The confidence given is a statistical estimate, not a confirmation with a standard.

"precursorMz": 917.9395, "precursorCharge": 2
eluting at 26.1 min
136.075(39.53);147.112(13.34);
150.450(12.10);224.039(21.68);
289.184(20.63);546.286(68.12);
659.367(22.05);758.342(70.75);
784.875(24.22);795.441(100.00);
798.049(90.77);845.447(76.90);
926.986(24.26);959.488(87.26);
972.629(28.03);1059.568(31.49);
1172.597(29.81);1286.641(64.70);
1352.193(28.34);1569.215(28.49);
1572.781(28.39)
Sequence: AAYDQNNVNWIQEAAK [firm]
Modifications: none; Calculated monoisotopic mass: 1833.8646 Da; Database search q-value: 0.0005; Species: Spironucleus salmonicida; Precursor neutral mass: 1833.864 Da
Labelled peaks: y(1)+ = 147.11; y(3)+ = 289.18; y(5)+ = 546.29; y(6)+ = 659.37; y(7)+ = 845.45; y(8)+ = 959.49; y(10)+ = 1172.60; y(11)+ = 1286.64; Y immonium = 136.08

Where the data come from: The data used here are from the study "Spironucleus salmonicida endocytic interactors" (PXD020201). The sample analysed here came from Spironucleus salmonicida. Recorded for this sample: extract: native anti-HA co-immunoprecipitation eluate. For digestion, trypsin was used. Spectra were acquired on Orbitrap Fusion Lumos.